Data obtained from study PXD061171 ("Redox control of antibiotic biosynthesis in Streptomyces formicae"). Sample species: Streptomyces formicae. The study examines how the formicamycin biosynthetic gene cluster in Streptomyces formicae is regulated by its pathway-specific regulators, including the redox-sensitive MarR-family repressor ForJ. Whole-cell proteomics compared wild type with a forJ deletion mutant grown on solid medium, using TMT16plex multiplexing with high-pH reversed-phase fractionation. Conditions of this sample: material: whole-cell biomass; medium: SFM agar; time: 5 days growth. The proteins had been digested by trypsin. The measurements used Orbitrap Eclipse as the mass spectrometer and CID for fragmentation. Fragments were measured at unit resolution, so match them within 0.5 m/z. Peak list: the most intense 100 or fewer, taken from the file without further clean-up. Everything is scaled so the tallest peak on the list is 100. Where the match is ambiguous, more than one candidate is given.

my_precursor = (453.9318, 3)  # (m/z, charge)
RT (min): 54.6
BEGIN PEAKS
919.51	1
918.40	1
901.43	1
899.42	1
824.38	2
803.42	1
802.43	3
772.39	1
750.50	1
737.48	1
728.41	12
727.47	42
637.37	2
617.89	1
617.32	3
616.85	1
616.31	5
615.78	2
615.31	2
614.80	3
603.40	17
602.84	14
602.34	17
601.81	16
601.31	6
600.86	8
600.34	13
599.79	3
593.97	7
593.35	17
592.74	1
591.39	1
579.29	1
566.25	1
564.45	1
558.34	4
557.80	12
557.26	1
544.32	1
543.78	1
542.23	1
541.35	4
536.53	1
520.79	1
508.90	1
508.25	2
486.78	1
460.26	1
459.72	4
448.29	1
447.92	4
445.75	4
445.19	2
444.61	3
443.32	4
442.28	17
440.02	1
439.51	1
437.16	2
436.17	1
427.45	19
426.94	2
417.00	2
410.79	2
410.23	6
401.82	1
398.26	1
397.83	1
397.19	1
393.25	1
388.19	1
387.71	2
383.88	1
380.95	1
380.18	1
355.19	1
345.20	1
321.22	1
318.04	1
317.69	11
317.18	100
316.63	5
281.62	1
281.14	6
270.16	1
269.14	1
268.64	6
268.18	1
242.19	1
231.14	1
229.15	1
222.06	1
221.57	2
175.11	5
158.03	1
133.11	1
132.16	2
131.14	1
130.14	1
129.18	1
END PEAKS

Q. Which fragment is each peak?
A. 175.11 y1 +R, 442.28 y4 +PVA, 541.35 y5 +V, 727.47 y6 +W, 317.18 b3^2 +(tmtpro)-RGD, 410.23 b4^2 +W, 459.72 b5^2 +V, 508.25 b6^2 +P, 557.80 b7^2 +V, 593.35 b8^2 +A, 615.31 b3-H2O, 616.31 b3-NH3, 802.43 b4-NH3, 443.32 y4 isotope, 542.23 y5 isotope, 728.41 y6 isotope, 803.42 b4-NH3 isotope

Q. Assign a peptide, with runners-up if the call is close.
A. (tmtpro)-RGDWVPVAR - very strong

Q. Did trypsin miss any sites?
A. 1, on the C-terminal side of R1.

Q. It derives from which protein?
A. Oxidoreductase, Gfo/Idh/MocA family (KY5_1070c, A0A291Q3J5), residues 248 to 256; it is shared, with other genes numbering 1.

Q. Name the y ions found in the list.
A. y1, y4, y5 and y6.